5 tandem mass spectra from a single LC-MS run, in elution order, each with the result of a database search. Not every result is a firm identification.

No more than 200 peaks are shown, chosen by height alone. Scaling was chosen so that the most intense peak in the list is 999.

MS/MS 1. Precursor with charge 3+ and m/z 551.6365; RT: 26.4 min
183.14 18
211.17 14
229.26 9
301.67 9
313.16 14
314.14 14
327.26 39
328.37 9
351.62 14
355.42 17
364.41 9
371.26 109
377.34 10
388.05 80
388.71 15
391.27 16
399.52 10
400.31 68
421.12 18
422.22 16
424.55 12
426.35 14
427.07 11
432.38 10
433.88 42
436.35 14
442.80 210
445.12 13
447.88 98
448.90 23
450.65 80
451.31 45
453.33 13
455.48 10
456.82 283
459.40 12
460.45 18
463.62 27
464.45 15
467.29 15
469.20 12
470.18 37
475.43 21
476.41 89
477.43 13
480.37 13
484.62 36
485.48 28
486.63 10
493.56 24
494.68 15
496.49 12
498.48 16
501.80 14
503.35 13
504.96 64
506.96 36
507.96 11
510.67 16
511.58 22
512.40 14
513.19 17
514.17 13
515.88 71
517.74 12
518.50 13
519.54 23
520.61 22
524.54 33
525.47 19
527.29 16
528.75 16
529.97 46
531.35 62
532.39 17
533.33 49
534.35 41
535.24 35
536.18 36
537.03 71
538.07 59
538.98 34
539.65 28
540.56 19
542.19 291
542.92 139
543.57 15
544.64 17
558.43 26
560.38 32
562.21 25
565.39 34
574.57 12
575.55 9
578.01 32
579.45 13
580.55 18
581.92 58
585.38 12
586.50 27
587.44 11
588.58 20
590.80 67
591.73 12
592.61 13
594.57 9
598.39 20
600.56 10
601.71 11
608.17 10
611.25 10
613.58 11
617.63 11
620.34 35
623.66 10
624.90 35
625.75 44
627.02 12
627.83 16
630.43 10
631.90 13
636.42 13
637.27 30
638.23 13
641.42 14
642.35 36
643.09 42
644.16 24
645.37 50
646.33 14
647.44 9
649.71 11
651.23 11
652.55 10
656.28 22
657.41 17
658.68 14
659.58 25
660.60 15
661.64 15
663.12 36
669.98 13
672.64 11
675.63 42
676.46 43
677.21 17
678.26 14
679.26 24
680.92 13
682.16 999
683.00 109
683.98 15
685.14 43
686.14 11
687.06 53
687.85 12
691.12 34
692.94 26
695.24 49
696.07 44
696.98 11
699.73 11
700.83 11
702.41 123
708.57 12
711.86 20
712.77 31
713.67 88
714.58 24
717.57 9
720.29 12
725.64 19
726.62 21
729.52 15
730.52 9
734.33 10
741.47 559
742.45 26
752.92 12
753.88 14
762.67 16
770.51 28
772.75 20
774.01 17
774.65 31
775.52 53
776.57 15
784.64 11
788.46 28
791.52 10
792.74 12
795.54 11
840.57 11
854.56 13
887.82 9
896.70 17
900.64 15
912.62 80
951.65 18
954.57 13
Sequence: RSGASVSGPIPLPTE[Carbamidomethyl]K, fair
What each peak is: 741.47 -> y6+ | 456.82 -> b10++ | 702.41 -> b8+ | 371.26 -> y6++ | 447.88 -> b10-H2O++ | 476.41 -> y8++ | 912.62 -> b10+ | 531.35 -> y4+ | 645.37 -> b7+ | 742.45 -> y6+ 13C | 558.43 -> b6+ | 532.39 -> y4+ 13C | 646.33 -> b7+ 13C

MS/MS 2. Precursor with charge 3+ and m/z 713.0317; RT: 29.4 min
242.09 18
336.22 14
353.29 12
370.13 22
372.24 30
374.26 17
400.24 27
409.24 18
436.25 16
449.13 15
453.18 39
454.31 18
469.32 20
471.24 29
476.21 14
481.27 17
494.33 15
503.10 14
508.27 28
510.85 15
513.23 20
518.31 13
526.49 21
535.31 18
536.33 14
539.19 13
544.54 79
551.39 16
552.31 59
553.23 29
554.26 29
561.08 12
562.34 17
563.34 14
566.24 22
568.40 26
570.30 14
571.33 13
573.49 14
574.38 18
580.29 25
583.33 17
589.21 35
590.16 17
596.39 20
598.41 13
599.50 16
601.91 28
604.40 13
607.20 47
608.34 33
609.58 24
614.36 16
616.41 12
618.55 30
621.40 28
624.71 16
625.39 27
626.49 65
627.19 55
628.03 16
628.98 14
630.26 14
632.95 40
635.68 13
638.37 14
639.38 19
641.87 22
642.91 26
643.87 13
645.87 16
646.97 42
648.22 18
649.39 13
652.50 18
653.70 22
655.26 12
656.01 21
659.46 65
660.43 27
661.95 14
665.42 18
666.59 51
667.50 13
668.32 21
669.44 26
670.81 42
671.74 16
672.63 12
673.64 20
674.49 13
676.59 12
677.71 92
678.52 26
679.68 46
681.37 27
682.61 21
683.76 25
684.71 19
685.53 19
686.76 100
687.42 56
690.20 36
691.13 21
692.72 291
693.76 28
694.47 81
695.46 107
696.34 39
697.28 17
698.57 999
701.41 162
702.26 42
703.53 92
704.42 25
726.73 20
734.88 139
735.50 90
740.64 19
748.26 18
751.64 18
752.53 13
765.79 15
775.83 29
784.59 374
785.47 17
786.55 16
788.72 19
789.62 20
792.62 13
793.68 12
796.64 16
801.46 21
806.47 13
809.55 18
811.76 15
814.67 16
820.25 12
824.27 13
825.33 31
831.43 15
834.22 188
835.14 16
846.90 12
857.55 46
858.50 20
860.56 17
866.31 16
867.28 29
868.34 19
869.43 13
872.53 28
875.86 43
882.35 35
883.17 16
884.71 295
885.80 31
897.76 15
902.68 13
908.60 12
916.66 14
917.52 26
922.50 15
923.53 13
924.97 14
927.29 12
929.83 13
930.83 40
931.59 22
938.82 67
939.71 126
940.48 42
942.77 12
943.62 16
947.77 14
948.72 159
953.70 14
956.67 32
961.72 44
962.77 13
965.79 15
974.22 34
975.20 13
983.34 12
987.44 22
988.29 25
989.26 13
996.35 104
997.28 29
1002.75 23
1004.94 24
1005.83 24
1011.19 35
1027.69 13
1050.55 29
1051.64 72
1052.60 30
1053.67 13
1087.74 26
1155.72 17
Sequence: [Delta:H(2)C(2)]-TNQTVVHEDNAAIRGMINK, fair
What each peak is: 784.59 -> y14++ | 884.71 -> y16++ | 834.22 -> y15++ | 701.41 -> y6-NH3+ or b13-H2O++ | 948.72 -> y17++ | 734.88 -> y13++ | 996.35 -> b18++ | 471.24 -> b4+ | 1050.55 -> b9+ | 669.44 -> b6+ | 1087.74 -> y10+ | 370.13 -> b3+

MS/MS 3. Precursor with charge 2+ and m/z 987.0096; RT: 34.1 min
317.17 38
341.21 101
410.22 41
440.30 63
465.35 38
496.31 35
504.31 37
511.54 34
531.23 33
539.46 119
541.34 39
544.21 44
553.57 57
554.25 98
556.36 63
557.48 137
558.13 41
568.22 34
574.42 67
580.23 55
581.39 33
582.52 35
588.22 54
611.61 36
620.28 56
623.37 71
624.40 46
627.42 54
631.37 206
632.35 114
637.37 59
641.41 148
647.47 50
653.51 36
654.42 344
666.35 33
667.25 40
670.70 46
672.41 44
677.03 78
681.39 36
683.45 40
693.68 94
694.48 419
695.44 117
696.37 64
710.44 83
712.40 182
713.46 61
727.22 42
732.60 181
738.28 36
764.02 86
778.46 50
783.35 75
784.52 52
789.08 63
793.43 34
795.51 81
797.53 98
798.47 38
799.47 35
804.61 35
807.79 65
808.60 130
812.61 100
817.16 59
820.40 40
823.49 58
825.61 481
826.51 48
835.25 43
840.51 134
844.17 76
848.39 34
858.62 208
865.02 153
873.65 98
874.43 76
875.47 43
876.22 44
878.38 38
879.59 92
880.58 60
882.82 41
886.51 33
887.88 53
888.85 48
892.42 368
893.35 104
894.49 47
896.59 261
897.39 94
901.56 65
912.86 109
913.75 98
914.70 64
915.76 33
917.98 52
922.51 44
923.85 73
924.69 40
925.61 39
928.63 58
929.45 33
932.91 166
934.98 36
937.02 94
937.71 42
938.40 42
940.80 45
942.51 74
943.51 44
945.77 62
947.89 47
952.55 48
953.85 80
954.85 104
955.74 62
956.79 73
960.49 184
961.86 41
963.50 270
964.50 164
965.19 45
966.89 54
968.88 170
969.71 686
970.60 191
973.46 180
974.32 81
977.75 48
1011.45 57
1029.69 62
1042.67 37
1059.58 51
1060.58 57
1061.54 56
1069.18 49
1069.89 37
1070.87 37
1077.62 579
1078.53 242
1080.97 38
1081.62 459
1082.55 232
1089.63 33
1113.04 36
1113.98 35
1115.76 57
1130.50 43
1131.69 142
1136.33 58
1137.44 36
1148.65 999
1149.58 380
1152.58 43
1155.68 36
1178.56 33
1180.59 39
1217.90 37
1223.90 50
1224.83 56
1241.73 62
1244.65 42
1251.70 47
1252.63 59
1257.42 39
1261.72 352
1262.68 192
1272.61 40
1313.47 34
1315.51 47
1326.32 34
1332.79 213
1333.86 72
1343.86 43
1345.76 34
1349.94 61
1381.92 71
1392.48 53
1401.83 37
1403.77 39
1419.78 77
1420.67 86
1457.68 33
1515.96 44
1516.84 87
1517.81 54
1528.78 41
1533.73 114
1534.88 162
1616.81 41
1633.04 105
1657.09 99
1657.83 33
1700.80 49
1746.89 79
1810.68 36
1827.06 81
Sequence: [Carbamidomethyl]-AVIVNSAIANAC[Carbamidomethyl]TGEQGLK, fair
What each peak is: 1148.65 -> y11+ | 1077.62 -> y10+ | 825.61 -> b8+ | 1081.62 -> b11+ | 694.48 -> b7-H2O+ | 1149.58 -> y11+ 13C | 892.42 -> y8+ | 1261.72 -> y12+ | 963.50 -> y9+ | 896.59 -> b9+ | 1078.53 -> y10+ 13C | 1082.55 -> b11+ 13C | 1332.79 -> y13+ | 631.37 -> y6+ | 1262.68 -> y12+ 13C | 712.40 -> b7+ | 732.60 -> y7+ | 964.50 -> y9+ 13C | 641.41 -> b6+ | 808.60 -> b8-NH3+ | 539.46 -> y10++ | 1533.73 -> y15+ | 893.35 -> y8+ 13C | 341.21 -> b3+ | 797.53 -> a8+ | 873.65 -> y17++ | 879.59 -> b9-NH3+ | 1516.84 -> y15-NH3+ | 710.44 -> y14++ | 1827.06 -> b18+ or y18-H2O+ | 1419.78 -> y14+ | 1333.86 -> y13+ 13C | 574.42 -> y5+ | 440.30 -> b4+ | 556.36 -> y5-H2O+ | 1241.73 -> b12+ | 713.46 -> b7+ 13C | 880.58 -> b9-NH3+ 13C | 1060.58 -> y10-NH3+ | 1517.81 -> y15-NH3+ 13C | 1059.58 -> y10-H2O+ | 826.51 -> b8+ 13C | 1244.65 -> y12-NH3+ | 1528.78 -> b15+

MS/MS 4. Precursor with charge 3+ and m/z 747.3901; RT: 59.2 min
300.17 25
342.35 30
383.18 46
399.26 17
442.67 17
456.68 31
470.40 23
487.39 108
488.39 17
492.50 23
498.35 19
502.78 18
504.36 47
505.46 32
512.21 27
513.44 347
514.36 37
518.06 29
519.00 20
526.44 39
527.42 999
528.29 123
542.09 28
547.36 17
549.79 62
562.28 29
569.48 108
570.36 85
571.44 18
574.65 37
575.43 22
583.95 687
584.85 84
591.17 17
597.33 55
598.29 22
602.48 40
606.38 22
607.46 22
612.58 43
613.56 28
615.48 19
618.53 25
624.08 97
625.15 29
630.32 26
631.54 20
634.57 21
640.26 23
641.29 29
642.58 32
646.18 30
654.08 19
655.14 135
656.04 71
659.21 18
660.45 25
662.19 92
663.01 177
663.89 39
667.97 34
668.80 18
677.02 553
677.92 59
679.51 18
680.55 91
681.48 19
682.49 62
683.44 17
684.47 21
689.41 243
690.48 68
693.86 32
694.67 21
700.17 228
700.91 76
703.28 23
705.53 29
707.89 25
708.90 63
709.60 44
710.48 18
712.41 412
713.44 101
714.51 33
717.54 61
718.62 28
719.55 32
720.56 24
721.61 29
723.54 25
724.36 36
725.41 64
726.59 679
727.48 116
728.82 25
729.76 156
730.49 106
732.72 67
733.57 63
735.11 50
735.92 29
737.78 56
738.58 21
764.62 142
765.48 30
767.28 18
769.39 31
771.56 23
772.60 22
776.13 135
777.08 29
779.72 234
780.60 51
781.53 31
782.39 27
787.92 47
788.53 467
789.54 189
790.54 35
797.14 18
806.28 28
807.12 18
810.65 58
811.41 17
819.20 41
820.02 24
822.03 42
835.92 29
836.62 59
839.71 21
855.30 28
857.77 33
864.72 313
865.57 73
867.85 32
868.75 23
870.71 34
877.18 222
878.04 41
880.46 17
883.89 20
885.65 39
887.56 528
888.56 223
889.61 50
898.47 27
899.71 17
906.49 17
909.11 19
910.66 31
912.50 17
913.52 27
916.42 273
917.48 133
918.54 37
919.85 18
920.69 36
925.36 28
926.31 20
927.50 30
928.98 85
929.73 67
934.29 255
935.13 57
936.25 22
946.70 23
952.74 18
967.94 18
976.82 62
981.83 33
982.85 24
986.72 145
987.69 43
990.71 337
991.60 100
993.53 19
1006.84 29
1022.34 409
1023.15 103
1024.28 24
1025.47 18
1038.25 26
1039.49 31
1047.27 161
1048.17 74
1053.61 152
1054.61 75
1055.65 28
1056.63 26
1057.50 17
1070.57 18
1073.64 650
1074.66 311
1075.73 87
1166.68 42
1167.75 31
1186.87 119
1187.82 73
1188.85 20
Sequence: [Formyl]-DLDRANGFHLWVVSDNLLK, fair
What each peak is: 1073.64 -> y9+ | 887.56 -> y8+ | 788.53 -> y7+ | 990.71 -> b17++ | 1074.66 -> y9+ 13C | 689.41 -> y6+ | 888.56 -> y8+ 13C | 789.54 -> y7+ 13C | 764.62 -> y13++ | 1186.87 -> y10+ | 487.39 -> y4+ | 662.19 -> y17+++ or y11++ | 1187.82 -> y10+ 13C | 690.48 -> y6+ 13C | 602.48 -> y5+ | 488.39 -> y4+ 13C

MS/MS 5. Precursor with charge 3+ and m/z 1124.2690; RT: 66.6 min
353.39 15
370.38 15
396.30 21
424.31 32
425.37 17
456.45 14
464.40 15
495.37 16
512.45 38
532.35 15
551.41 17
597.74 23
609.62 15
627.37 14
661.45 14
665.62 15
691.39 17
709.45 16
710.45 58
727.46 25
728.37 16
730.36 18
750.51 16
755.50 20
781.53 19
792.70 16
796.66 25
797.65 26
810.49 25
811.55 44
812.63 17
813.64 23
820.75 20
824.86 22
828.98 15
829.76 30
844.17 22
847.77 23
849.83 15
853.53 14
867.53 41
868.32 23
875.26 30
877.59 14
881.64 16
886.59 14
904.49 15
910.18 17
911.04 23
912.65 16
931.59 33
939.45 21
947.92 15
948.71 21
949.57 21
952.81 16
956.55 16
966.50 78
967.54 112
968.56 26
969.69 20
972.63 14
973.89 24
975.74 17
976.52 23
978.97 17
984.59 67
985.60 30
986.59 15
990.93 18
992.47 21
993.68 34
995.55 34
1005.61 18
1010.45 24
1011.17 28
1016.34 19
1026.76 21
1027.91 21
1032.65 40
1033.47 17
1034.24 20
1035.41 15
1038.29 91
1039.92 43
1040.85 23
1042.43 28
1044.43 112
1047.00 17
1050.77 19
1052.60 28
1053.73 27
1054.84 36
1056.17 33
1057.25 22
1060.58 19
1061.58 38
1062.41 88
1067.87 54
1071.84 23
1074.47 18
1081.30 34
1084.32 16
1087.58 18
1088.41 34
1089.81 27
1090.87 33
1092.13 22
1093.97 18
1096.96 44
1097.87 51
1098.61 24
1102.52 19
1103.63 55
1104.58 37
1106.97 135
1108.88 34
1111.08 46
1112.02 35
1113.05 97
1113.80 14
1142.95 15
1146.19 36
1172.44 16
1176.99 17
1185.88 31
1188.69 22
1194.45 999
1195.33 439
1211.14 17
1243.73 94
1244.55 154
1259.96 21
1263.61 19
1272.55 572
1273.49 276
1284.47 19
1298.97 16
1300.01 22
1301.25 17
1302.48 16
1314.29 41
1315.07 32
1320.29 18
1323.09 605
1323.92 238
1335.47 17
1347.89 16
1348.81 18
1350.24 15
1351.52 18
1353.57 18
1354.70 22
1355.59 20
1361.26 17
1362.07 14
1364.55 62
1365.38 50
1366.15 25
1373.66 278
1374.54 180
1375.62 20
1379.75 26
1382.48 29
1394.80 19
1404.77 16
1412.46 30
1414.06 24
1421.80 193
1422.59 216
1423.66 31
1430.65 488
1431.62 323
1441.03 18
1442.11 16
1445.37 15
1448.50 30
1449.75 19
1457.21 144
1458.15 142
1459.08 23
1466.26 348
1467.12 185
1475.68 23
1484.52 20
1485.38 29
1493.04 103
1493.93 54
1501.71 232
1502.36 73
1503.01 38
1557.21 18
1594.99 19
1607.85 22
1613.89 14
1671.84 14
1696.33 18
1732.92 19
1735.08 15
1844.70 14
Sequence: GIAQAANTTGVPVIFGIVTTENIEQ[Deamidated]AIERAGTK, tentative / GIAQAANTTGVPVIFGIVTTEN[Deamidated]IEQAIERAGTK, speculative
Too few site-determining ions to place the modification firmly.
What each peak is (top candidate): 1194.45 -> y22++ | 1323.09 -> y25++ | 1272.55 -> y24++ | 1430.65 -> y27++ | 1466.26 -> y28++ | 1373.66 -> y26++ | 1501.71 -> y29++ | 1422.59 -> b15-H2O+ | 1457.21 -> y28-H2O++ or y28-NH3++ | 967.54 -> b11-NH3+ | 1243.73 -> y23++ | 984.59 -> b11+ | 1103.63 -> y10+ | 1104.58 -> y10+ 13C | 985.60 -> b11+ 13C | 968.56 -> b11-NH3+ 13C | 727.46 -> b8+

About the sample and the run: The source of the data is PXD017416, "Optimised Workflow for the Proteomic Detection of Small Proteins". The analysed material came from Bacillus subtilis subsp. subtilis str. 168. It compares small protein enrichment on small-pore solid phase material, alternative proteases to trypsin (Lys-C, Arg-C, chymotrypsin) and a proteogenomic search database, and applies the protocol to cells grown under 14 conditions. Experimental condition: strain: 168 trp+; material: cells (intracellular proteins); extract: Lys-C digest; method: LTQ Orbitrap Elite, CID. Proteins were proteolysed with trypsin. Fragmented by CID. Fragment m/z values are accurate only to about 0.5.